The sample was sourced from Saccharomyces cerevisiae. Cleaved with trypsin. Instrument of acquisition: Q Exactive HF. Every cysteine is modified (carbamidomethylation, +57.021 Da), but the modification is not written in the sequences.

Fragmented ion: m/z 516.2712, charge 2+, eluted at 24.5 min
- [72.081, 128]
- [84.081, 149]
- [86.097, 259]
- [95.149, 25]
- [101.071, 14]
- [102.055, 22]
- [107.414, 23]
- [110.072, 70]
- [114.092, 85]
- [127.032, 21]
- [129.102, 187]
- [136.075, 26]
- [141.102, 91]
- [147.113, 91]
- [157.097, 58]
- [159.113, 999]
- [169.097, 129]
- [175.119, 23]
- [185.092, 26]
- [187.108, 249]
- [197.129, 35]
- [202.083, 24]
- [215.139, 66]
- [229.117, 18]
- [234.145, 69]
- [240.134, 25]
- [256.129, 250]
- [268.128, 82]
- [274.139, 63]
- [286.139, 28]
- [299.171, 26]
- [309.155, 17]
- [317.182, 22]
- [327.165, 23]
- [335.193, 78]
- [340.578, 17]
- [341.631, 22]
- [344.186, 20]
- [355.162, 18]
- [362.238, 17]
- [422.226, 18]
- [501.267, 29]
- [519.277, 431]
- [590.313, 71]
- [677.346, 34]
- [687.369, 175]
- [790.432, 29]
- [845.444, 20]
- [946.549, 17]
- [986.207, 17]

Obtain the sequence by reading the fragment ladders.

The precursor has m/z 516.2712 and charge 2+, which gives a neutral mass of 1030.528 Da.

The y-ion series, read from the C-terminus, with a start of 19.018 (water plus a proton):
y1 147.113: +128.095 = K
y2 234.145: +87.032 = S
y3 335.193: +101.048 = T
y4 422.226: +87.033 = S
y5 519.277: +97.051 = P
y6 590.313: +71.036 = A
y7 687.369: +97.056 = P
y9 845.444: +158.075 = a gap that fits A + S, or G + T (order open)
MH+ minus the last y ion: 186.09 = a gap that fits W, or S + V (order open)

b series, N-terminal end first, starting from the mass of a proton (1.007):
b2 187.108: +186.101 = a gap that fits S + V (order open)
b3 274.139: +87.031 = S

b 274.139 plus y 687.369 differs from the neutral mass plus two protons by 71.03 = A

So far the sequence reads (186.101 Da)SAPAPSTSK, with masses in place of the unread parts.

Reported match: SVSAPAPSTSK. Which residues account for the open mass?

SV accounts for the 186.101 gap (calc. 186.100).
Its calculated mass is 1030.529 Da, and the precursor gives 1030.528.

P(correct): 0.99
Peak annotations: [(72.081, "imm V"), (84.081, "imm K-NH3"), (129.102, "y(1)-H2O"), (147.113, "y(1)"), (157.097, "int PS-CO"), (159.113, "a(2)"), (169.097, "b(2)-H2O"), (185.092, "int PS"), (187.108, "b(2)"), (234.145, "y(2)"), (240.134, "int APA"), (256.129, "b(3)-H2O"), (268.128, "int PST-H2O"), (274.139, "b(3)"), (286.139, "int PST"), (317.182, "y(3)-H2O"), (327.165, "b(4)-H2O"), (335.193, "y(3)"), (344.186, "y(7)++"), (422.226, "y(4)"), (501.267, "y(5)-H2O"), (519.277, "y(5)"), (590.313, "y(6)"), (687.369, "y(7)"), (845.444, "y(9)")]